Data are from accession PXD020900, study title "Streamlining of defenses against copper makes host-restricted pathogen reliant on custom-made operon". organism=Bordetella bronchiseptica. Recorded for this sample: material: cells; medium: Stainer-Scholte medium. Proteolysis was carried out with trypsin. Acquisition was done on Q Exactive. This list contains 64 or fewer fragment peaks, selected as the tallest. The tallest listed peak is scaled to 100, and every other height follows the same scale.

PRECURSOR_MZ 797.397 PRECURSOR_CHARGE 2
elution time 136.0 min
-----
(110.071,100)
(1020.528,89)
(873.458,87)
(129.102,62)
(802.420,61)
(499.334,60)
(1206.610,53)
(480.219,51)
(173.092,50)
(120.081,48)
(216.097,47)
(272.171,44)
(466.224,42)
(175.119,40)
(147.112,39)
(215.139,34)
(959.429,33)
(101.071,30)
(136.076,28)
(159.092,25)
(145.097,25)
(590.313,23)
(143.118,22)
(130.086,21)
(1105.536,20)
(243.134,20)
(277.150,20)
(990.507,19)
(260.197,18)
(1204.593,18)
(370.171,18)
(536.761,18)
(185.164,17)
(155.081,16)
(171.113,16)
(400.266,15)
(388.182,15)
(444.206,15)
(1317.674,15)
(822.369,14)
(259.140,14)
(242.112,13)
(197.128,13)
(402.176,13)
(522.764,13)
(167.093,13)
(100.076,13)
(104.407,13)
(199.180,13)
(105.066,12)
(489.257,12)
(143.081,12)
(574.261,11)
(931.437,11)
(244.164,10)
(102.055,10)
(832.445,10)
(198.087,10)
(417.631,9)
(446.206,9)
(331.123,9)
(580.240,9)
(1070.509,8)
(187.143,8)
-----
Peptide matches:
1) ATSQWFAGMDVKPR 99%
Modified residues: none; Molecular formula: C71H108N20O20S; Explained intensity: 47%
Explained peaks:
175.12	y_1
272.17	y_2
400.27	y_3
499.33	y_4
802.42	y_7
873.46	y_8
1020.53	y_9
1206.61	y_10
173.09	b_2
388.18	b_4
574.26	b_5
155.08	b_2-H2O
242.11	b_3-H2O
370.17	b_4-H2O
145.10	a_2
198.09	int SQ-H2O
216.10	int SQ
402.18	int SQW
101.07	imm. Q
120.08	imm. F
159.09	imm. W